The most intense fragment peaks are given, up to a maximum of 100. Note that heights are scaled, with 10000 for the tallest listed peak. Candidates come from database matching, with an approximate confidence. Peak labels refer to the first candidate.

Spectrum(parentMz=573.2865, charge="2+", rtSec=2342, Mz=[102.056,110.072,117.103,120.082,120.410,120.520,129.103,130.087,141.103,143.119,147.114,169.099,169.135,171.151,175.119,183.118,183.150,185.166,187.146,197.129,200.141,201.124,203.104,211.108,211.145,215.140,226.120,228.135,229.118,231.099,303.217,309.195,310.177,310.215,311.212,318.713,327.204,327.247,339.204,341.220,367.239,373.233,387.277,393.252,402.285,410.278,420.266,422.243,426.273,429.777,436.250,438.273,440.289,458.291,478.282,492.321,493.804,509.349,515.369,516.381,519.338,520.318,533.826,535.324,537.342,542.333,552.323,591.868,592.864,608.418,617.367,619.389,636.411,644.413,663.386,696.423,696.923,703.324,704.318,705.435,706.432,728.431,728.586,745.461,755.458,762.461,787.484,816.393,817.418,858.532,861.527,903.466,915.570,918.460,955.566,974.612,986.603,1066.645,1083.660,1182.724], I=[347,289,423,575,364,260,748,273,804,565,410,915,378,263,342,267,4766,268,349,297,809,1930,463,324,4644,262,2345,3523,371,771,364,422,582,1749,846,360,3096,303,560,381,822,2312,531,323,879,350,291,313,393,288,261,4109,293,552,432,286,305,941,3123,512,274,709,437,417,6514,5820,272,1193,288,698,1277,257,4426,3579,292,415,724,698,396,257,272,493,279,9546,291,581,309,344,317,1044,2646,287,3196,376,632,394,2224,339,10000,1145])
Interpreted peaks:
m/z 147.114: y1
m/z 310.177: y2
m/z 703.324: y5
m/z 816.393: y6
m/z 229.118: b2
m/z 129.103: y1-18
m/z 130.087: y1-17
m/z 211.108: b2-18
m/z 201.124: a2
m/z 120.082: Imm-F
Sequence: DLTLFMDYK
Conf.: highly likely
Also possible: none
PTMs: none
Monoisotopic mass: 1144.5474 Da
Precursor mass error: +9.6 ppm
Intensity explained: 5%
Precursor neutral mass: 1144.558 Da
Order not fixed by the main ion series: D1-L2, F5-D7

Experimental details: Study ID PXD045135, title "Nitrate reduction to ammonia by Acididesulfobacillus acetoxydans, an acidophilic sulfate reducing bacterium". The sample material stems from Acididesulfobacillus acetoxydans. The sample: strain: DSM 29876; material: cells; medium: anoxic basal medium with glycerol and yeast extract; time: mid-exponential phase; treatment: nitrate as electron acceptor (20 mM nitrate). The sample was digested using trypsin. Instrument used: Orbitrap Exploris 480. Fragmentation used: HCD.